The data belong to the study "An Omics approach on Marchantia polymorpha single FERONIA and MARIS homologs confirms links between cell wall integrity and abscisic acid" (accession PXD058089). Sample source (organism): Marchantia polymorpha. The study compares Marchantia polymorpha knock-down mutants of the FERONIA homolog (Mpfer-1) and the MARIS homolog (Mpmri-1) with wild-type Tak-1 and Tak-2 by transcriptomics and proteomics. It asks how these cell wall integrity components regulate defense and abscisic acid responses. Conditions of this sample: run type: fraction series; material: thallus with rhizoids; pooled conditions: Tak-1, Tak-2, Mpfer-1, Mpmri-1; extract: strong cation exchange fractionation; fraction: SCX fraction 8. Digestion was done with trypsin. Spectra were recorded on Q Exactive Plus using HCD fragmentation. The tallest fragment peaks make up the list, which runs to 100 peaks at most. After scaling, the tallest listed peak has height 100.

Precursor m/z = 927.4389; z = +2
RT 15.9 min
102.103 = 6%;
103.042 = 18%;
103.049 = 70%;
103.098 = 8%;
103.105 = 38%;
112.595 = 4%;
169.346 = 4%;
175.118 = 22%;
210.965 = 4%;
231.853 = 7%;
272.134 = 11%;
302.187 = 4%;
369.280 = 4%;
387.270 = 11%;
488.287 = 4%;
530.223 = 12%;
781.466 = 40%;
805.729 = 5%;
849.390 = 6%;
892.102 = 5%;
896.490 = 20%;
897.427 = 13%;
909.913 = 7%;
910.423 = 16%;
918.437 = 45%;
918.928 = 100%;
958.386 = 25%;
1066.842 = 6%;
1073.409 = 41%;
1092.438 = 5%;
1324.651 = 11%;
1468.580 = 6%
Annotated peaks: y1 +R 175.118; y3 +LV 387.270; y6 +KHE 781.466; y7 +D 896.490; y11 1324.651; y14^2 +DEE 849.390; b2 +RD 272.134; b4 +EE 530.223; b8 958.386; b9 +D 1073.409; precursor-18^2 918.437; precursor-17^2 918.928
Match: RDEEAQNDDKHELVR (confidence 99%)
Formula: C74H120N26O30; Monoisotopic mass: 1852.8664 Da; Precursor error: -1.7 ppm; Explained intensity: 60%; Bond coverage: 7 of 14; Source protein: Ubiquinol oxidase (AXG93_4620s1360, A0A176VYI1); Residues: 94-108; Organism: Marchantia polymorpha; Neutral mass: 1852.863 Da